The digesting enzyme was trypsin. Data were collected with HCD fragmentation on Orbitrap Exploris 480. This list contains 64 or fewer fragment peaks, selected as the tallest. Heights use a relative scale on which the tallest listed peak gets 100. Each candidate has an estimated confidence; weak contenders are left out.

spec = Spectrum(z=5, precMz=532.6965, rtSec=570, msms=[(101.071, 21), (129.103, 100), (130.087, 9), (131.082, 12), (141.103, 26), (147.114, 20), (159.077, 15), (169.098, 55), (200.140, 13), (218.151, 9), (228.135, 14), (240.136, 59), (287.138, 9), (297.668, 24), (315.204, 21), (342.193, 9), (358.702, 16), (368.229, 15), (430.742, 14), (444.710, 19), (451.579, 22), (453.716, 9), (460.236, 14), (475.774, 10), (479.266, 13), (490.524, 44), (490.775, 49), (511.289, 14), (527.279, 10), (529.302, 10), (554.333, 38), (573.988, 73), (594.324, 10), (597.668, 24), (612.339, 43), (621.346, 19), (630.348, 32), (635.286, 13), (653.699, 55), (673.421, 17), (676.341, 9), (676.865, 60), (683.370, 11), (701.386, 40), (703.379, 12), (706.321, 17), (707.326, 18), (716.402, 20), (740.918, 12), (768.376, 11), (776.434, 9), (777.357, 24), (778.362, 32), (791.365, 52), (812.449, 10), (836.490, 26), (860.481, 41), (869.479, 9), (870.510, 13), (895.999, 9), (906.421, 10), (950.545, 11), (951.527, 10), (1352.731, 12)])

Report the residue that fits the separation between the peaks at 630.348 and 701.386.
The gap equals 71.038 and corresponds to alanine (A), which has a residue mass of 71.037.

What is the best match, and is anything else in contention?
KLDATTAPAAPAAKPADAQTSKPAAPAK
Match confidence: confident, 99%
Other contenders: nothing close

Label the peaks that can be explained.
- 101.071: imm Q
- 129.103: y1-H2O
- 130.087: y1-NH3
- 141.103: internal AP-CO
- 147.114: y1
- 169.098: internal AP
- 200.140: y2-H2O
- 218.151: y2
- 240.136: internal APA
- 315.204: y3
- 342.193: b7-H2O 2+
- 368.229: y4-H2O
- 451.579: y14 3+
- 479.266: internal PAAPAA
- 511.289: b5-H2O
- 529.302: b5
- 554.333: y6
- 573.988: y18 3+
- 597.668: y19 3+
- 612.339: b6-H2O
- 621.346: y20 3+
- 630.348: b6
- 653.699: y21 3+
- 676.865: y14 2+
- 683.370: b7-H2O
- 701.386: b7
- 740.918: y15 2+
- 776.434: y16 2+
- 860.481: y18 2+
- 869.479: b9
- 870.510: y9
- 895.999: y19 2+
- 1352.731: y14
Probably mixed in: SAQAAEEAMR/2 at m/z 532.25, with b2 159.077, b3 287.138, y5 635.286, y6 706.321, y7 777.357